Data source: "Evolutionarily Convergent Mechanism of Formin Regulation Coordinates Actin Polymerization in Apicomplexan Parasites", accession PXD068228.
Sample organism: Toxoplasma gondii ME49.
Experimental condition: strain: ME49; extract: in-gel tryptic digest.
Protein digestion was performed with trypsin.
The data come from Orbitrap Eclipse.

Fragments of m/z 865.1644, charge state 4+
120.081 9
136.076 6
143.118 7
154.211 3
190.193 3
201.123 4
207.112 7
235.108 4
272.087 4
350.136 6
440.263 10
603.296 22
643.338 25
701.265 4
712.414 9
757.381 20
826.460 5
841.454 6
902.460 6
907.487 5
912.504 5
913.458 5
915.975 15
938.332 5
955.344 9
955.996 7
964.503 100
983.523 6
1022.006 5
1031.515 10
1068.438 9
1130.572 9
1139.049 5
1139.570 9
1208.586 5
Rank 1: QSDTMYNDLISFDPPSNTFSTIAAEGSKPPAR
Posterior probability: 90%
Alternatives: none
Modified residues: none; Molecular formula: C150H229N39O53S; Precursor error: +4.1 ppm; Share of listed intensity explained: 68%; Backbone bonds with an ion: 11 of 31; Protein match: Kelch repeat-containing protein (TGME49_229000, A0A125YP46); Taxon: Toxoplasma gondii; Stretches of unproven order: Q1-D8, S11-F12, P15-I22, G26-K28, P29-R32
What each peak is: 120.081: imm. F, 136.076: imm. Y, 201.123: internal IS, 207.112: internal SF-CO, 235.108: internal SF, 350.136: internal SFD, 440.263: y4, 643.338: y19(3+), 712.414: y7, 841.454: y8, 912.504: y9, 915.975: y18(2+), 938.332: b8-NH3, 955.344: b8, 955.996: y19-NH3(2+), 964.503: y19(2+), 983.523: y10, 1022.006: y20(2+), 1068.438: b9, 1139.049: y22(2+)